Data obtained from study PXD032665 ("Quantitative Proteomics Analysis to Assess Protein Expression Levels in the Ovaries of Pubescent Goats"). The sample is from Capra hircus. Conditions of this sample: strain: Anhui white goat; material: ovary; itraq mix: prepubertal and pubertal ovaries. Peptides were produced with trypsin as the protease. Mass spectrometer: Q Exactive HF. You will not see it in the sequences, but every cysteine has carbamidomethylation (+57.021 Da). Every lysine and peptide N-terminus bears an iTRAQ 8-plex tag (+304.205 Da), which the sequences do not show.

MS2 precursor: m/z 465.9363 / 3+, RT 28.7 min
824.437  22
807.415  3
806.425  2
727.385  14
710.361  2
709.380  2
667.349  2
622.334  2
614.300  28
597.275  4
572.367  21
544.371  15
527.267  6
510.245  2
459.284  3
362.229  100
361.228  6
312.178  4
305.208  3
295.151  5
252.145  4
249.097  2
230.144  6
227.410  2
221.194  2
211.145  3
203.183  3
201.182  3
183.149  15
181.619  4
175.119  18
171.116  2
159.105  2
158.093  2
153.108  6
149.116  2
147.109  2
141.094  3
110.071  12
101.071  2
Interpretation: GPLPLSSQHR
Est. probability: 99%
Alternatives: none
Modified residues: only the fixed ones | Calculated mass: 1394.7937 Da | Precursor error: -4.7 ppm | Matched intensity: 55% | Bond coverage: 7 of 9 | Source protein: Matrin-3 (MATR3, A0A8C2PFC6) | Position in protein: 93-102 | Precursor neutral mass: 1394.787 Da
Peaks accounted for: y(5)+ = 614.300; y(7)+ = 824.437; b(3)+ = 572.367; y(1)+ = 175.119; PL-CO internal = 183.149; a(3)+ = 544.371; y(6)+ = 727.385; imm. H = 110.071; y(4)+ = 527.267; y(2)-NH3+ = 295.151; y(5)-NH3+ = 597.275; y(2)+ = 312.178; PL internal = 211.145; y(7)-NH3+ = 807.415; b(2)+ = 459.284; y(1)-NH3+ = 158.093; y(4)-NH3+ = 510.245; imm. Q = 101.071; y(6)-NH3+ = 710.361; y(6)-H2O+ = 709.380; y(7)-H2O+ = 806.425